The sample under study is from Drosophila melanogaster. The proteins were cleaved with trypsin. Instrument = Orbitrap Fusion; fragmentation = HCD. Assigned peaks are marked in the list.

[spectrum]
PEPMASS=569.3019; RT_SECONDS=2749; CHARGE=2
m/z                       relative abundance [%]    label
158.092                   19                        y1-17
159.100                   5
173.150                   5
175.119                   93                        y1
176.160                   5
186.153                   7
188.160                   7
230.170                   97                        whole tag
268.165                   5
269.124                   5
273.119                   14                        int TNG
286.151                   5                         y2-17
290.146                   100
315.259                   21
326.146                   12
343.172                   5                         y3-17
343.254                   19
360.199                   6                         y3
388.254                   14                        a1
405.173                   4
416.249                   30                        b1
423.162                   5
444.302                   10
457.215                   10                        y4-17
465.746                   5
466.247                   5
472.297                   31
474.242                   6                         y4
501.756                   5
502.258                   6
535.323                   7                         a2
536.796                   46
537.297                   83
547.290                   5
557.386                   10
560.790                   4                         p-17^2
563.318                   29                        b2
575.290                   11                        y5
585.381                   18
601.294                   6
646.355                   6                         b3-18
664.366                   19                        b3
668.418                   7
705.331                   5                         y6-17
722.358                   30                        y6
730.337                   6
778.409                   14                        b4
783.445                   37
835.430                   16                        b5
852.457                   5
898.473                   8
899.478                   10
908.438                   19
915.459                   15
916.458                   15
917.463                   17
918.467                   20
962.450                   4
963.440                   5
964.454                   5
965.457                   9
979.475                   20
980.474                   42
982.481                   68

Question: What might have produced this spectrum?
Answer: [TMT6plex]-WFTNGQR (very high)

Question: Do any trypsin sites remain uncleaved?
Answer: There are none.

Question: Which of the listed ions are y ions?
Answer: y1, y3, y4, y5 and y6.

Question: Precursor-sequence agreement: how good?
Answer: The calculated m/z comes out at 569.3038, for an error of -3.3 ppm.

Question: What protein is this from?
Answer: Galactose specific C-type lectin (Lectin-galC1, Q94881), residues 111 to 117.